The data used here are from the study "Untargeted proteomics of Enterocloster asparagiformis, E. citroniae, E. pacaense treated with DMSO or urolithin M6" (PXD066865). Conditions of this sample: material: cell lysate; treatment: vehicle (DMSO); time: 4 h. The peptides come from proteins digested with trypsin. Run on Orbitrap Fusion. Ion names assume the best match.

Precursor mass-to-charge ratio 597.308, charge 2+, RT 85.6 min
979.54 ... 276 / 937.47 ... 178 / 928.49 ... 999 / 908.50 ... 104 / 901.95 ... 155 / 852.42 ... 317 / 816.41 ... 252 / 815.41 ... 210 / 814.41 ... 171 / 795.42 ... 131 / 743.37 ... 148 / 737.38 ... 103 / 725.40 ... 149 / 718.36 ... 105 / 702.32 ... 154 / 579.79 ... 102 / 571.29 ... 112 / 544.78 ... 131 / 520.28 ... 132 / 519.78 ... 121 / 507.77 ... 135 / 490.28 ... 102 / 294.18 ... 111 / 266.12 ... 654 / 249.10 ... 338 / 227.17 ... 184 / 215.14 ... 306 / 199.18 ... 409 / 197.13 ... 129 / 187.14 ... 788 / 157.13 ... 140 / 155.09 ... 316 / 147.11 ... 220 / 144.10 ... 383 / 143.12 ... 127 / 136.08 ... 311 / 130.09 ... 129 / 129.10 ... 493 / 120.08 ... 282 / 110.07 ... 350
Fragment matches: 147.11 y1, 294.18 y2, 571.29 y4, 718.36 y5, 928.49 y7, 266.12 b2, 737.38 b6, 129.10 y1-H2O, 130.09 y1-NH3, 814.41 y6-NH3, 249.10 b2-NH3, 110.07 imm. H, 120.08 imm. F, 136.08 imm. Y
Likeliest peptide: HQPLFNYFK
Probability: 99%
Elemental formula: C59H80N14O13
Bond coverage: 6 of 8
Precursor neutral mass: 1192.601 Da
Stretches of unproven order: H1-Q2, P3-L4